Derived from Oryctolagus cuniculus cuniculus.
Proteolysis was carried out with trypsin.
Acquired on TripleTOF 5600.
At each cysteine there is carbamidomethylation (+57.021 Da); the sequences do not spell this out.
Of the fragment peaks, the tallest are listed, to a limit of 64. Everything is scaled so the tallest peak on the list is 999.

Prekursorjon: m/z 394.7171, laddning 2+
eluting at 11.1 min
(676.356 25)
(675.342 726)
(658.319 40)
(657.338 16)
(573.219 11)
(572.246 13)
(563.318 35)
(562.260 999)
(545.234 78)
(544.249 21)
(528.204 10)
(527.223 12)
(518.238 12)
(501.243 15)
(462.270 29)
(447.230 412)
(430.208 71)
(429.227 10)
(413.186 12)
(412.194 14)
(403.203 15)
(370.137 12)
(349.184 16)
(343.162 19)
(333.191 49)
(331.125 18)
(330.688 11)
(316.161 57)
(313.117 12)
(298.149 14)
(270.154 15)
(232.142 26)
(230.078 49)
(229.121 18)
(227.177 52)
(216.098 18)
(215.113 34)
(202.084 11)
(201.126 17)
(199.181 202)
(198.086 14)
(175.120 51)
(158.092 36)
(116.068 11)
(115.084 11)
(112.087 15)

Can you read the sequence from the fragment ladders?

The 2+ precursor at m/z 394.7171 corresponds to a neutral mass of 787.420 Da.

y series, read from the C-terminus, starting from water plus a proton (19.018):
y1 175.120: +156.102 = R
y2 232.142: +57.022 = G
y3 333.191: +101.049 = T
y4 447.230: +114.039 = N
y5 562.260: +115.030 = D
y6 675.342: +113.082 = L/I
Remaining mass between the last y ion and MH+: 113.08 = L/I

So the match is ILDNTGR, and its mass works out to 787.419 Da. Caveat: nothing in these steps tells L from I.

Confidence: 99%
Annotation: 562.260 [y5]; 675.342 [y6]; 447.230 [y4]; 199.181 [a2]; 545.234 [y5-NH3]; 430.208 [y4-NH3]; 316.161 [y3-NH3]; 227.177 [b2]; 175.120 [y1]; 230.078 [internal-DN]; 333.191 [y3]; 658.319 [y6-NH3]; 158.092 [y1-NH3]; 215.113 [y2-NH3]; 232.142 [y2]; 544.249 [y5-H2O]; 343.162 [internal-LDN]; 229.121 [internal-LD]; 216.098 [internal-NT]; 331.125 [internal-DNT]; 201.126 [internal-LD-CO]; 657.338 [y6-H2O]; 112.087 [immonium R-NH3]; 198.086 [internal-NT-H2O]; 313.117 [internal-DNT-H2O]; 202.084 [internal-DN-CO]; 429.227 [y4-H2O]